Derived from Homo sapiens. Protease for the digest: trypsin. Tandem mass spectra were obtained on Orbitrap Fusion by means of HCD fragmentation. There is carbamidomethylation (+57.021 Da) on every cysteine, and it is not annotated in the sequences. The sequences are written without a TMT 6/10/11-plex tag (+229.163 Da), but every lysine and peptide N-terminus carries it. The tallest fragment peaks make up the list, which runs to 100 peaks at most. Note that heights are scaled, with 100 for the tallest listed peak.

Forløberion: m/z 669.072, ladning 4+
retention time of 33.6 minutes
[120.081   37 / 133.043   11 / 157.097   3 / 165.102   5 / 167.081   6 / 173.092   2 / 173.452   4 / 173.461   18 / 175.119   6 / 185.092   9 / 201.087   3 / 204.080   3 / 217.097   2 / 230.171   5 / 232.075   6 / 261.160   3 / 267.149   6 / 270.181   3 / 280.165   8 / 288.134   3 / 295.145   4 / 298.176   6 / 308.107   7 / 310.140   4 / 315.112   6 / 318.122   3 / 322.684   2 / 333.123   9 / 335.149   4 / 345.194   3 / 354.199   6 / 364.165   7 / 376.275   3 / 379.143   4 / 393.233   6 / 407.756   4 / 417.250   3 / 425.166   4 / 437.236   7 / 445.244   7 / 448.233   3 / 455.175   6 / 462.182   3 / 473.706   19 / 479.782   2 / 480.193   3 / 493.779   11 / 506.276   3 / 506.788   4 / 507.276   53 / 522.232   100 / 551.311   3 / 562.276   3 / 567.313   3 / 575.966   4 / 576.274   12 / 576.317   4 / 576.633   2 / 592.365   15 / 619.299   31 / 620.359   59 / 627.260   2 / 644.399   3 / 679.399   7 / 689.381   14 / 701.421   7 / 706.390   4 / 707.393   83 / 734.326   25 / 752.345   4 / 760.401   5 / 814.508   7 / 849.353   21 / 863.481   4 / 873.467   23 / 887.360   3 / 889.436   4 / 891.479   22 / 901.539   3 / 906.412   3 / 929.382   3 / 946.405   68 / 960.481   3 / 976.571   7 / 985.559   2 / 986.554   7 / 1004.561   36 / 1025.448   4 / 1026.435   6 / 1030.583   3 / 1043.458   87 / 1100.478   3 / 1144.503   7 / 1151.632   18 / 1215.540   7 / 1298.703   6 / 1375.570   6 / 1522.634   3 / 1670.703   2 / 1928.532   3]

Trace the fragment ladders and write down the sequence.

With m/z 669.072 and charge 4+, the precursor has a neutral mass of 2672.259 Da.

y series from the C-terminal end, starting value H2O + H+ (19.018):
y1 175.119: +156.101 = R
y2 335.149: +160.030 = C(+57.02)
y3 448.233: +113.084 = L/I
y4 562.276: +114.043 = N
y5 619.299: +57.023 = G
y6 734.326: +115.027 = D
y7 849.353: +115.027 = D
y8 946.405: +97.052 = P
y9 1043.458: +97.053 = P
y10 1144.503: +101.045 = T
y11 1215.540: +71.037 = A
y12 1375.570: +160.030 = C(+57.02)
y13 1522.634: +147.064 = F
Mass difference, last y ion to MH+: 1150.63 = a stretch that the mass alone does not identify

b-ion ladder, read starting at the N-terminus, from a single proton (1.007):
b1 393.233: +392.226 = Y with the terminal +229.16
b2 507.276: +114.043 = N
b3 620.359: +113.083 = L/I
b4 707.393: +87.034 = S
b6 891.479: +184.086 = a gap that may be P + S (this step gives no order)
b7 1004.561: +113.082 = L/I
b8 1151.632: +147.071 = F
b9 1298.703: +147.071 = F

That gives YNLS{184.086}LFFCATPPDDGNLCR; these steps do not settle the rest. L is written for L/I.

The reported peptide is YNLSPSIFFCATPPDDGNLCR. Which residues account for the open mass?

The gap of 184.086 is PS, calculated 184.085.
Its calculated mass is 2672.257 Da, and the precursor gives 2672.259.

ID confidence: firm
Assigned peaks: F immonium = 120.08, C(cam) immonium = 133.04, SP-CO internal = 157.10, SP-H2O internal = 167.08, AT internal = 173.09, y1 = 175.12, SP internal = 185.09, CA-CO internal = 204.08, tag ion = 230.17, CA internal = 232.08, IF internal = 261.16, FF-CO internal = 267.15, LSP-H2O internal = 280.17, FF internal = 295.15, LSP internal = 298.18, FC internal = 308.11, PPD internal = 310.14, CAT-H2O internal = 315.11, y2-NH3 = 318.12, CAT internal = 333.12, y2 = 335.15, FCA internal = 379.14, b1 = 393.23, PPDD internal = 425.17, PSIF internal = 445.24, y3 = 448.23, FFC internal = 455.18, y8++ = 473.71, FCAT internal = 480.19, b2 = 507.28, y9++ = 522.23, y4 = 562.28, a3 = 592.37, y5 = 619.30, b3 = 620.36, a4 = 679.40, b4-H2O = 689.38, b4 = 707.39, y6 = 734.33, PSIFFC internal = 752.35, y7 = 849.35, a6 = 863.48, b6-H2O = 873.47, b6 = 891.48, y8-NH3 = 929.38, y8 = 946.41, a7 = 976.57, b7-H2O = 986.55, b7 = 1004.56, y9-H2O = 1025.45, y9-NH3 = 1026.44, y9 = 1043.46, y10 = 1144.50, b8 = 1151.63, y11 = 1215.54, b9 = 1298.70, y12 = 1375.57, y13 = 1522.63